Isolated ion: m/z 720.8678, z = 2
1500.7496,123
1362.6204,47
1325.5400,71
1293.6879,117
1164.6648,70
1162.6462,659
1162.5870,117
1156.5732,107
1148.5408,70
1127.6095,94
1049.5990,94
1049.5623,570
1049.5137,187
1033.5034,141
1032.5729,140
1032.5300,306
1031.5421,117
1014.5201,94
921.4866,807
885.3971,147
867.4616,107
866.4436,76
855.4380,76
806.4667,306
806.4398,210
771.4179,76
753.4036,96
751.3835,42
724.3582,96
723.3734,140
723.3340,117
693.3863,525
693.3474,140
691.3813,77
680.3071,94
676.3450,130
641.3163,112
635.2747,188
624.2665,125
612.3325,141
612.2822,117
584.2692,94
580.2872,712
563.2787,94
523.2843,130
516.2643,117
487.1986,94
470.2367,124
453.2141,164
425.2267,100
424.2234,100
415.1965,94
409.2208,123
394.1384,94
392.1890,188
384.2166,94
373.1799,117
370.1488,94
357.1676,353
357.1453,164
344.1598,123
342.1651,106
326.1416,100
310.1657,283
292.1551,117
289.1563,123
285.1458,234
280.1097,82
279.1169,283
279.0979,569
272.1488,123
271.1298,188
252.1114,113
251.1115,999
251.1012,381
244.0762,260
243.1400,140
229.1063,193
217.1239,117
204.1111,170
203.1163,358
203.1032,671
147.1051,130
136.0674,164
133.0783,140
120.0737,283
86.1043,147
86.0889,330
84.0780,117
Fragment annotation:
ion	m/z
y8	921.49
y10	1162.65
y9	1049.56
y6	693.39
y7	806.47
b9	1032.53
b2	279.12
b5	635.27
y4	523.28
y9-H2O	1031.54
y11	1293.69
y5-NH3	563.28
b9-H2O	1014.52
Rank 1: FMIQDLLGNVYK - secure
PTMs: none
Intensity explained: 24%
Bonds covered: 8 of 11
From protein: Peptide transporter CstA (cstA, P56190)
Position in protein: 491-502
Order not shown by the fragments: L7-G8, V10-K12

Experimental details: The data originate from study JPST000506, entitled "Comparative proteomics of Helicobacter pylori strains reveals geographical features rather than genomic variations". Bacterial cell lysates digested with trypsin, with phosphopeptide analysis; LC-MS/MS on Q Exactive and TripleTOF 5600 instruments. Recorded for this sample: organism: Helicobacter pylori. Digestion was done with trypsin.